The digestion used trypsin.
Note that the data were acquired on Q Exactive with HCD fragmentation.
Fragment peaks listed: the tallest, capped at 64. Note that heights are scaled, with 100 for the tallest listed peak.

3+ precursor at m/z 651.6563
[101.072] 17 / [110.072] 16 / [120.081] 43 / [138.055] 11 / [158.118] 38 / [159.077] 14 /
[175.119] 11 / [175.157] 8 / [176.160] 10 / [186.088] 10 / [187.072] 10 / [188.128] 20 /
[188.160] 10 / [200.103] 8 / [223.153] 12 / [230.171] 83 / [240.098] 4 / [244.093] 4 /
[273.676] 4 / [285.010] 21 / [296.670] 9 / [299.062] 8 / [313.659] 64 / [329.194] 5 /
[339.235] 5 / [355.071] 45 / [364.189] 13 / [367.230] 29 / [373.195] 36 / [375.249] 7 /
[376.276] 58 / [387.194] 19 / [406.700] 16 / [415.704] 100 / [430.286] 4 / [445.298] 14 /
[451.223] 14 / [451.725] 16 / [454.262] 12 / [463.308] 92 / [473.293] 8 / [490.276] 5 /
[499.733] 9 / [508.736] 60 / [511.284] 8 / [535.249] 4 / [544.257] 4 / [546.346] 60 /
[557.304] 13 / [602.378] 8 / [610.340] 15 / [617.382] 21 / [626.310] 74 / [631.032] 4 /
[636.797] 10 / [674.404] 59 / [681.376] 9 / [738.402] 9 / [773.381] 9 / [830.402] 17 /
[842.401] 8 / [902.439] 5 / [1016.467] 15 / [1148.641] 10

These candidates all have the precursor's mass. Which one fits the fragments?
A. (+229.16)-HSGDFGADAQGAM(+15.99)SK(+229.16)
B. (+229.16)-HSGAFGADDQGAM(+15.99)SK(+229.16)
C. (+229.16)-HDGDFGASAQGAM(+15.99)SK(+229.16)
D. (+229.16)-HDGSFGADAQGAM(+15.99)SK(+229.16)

Answer: A

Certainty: 0.99
Ion assignments: Imm-Q 101.072 | Imm-H 110.072 | Imm-F 120.081 | internal AD-CO 159.077 | internal QG 186.088 | internal AD 187.072 | internal AQ 200.103 | y2-H2O²⁺ 223.153 | whole tag 230.171 | internal GAD 244.093 | y3-H2O²⁺ 296.670 | b4²⁺ 313.659 | a1 339.235 | b1 367.230 | y1 376.276 | b5²⁺ 387.194 | b6-H2O²⁺ 406.700 | b6²⁺ 415.704 | y2-H2O 445.298 | b7²⁺ 451.223 | b7²⁺ M+1 451.725 | b2 454.262 | y2 463.308 | b8-H2O²⁺ 499.733 | b8²⁺ 508.736 | b3 511.284 | b9-H2O²⁺ 535.249 | b9²⁺ 544.257 | y3-CH4SO 546.346 | y3 610.340 | y4-CH4SO 617.382 | b4 626.310 | b11²⁺ 636.797 | y5-CH4SO 674.404 | y4 681.376 | y5 738.402 | b5 773.381 | b6 830.402 | b8 1016.467